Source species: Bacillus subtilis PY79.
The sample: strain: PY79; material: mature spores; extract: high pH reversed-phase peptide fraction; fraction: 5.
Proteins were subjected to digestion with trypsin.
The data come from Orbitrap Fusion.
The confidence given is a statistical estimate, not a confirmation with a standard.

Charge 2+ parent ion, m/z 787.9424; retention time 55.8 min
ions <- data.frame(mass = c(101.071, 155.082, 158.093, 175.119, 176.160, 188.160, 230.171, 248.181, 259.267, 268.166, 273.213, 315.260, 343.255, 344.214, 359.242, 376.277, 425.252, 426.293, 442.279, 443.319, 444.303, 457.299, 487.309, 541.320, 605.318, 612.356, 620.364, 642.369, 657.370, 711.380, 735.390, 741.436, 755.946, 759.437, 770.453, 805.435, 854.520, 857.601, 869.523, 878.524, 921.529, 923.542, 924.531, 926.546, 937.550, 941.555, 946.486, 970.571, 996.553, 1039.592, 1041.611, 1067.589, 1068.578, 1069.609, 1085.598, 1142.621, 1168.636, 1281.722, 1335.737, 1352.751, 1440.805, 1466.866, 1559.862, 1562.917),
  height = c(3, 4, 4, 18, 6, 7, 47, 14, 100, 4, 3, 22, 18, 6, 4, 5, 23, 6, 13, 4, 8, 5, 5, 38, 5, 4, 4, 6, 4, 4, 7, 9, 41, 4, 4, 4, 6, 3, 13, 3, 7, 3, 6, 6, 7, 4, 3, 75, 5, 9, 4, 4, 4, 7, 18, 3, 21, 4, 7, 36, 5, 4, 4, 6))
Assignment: [TMT6plex]-LM[Oxidation]N[Deamidated]TVLSQPGIR (prob. 99%)
Explained intensity: 57%
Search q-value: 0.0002
Protein's organism: Bacillus subtilis
Neutral mass: 1573.870 Da
Order not fixed by the main ion series: S7-Q8, P9-I11
Peaks accounted for: 175.119 y1, 442.279 y4, 657.370 y6, 770.453 y7, 869.523 y8, 970.571 y9, 1085.598 y10, 343.255 b1, 605.318 b3, 805.435 b5, 158.093 y1-NH3, 425.252 y4-NH3, 1067.589 y10-H2O, 1068.578 y10-NH3, 1168.636 y11-CH4SO, 426.293 b2-CH4SO, 541.320 b3-CH4SO, 642.369 b4-CH4SO, 741.436 b5-CH4SO, 854.520 b6-CH4SO, 941.555 b7-CH4SO, 1069.609 b8-CH4SO, 315.260 a1, 755.946 parent-CH4SO++, 268.166 PGI internal, 101.071 immonium Q, 230.171 intact tag